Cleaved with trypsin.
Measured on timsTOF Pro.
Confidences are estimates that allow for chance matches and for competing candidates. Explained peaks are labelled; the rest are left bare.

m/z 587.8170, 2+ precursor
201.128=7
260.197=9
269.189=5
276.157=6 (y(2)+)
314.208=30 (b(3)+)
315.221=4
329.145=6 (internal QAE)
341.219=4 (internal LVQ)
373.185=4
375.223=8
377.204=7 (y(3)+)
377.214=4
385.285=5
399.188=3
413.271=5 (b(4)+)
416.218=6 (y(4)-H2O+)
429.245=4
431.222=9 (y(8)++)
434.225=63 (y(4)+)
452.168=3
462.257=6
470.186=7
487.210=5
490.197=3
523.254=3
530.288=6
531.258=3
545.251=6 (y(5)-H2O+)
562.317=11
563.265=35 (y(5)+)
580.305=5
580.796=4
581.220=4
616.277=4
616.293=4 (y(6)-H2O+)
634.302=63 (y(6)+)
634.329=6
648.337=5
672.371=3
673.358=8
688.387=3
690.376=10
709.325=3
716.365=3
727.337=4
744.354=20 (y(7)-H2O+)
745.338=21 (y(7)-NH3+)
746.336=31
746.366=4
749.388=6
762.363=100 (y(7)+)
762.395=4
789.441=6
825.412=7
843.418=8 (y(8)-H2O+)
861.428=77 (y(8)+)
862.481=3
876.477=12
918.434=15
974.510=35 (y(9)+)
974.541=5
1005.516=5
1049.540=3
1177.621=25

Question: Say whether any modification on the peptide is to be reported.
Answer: None to report.

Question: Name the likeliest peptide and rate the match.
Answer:
- SLLVQAEGTEK (99%)

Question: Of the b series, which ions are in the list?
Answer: b3 and b4.

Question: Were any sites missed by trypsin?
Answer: Zero.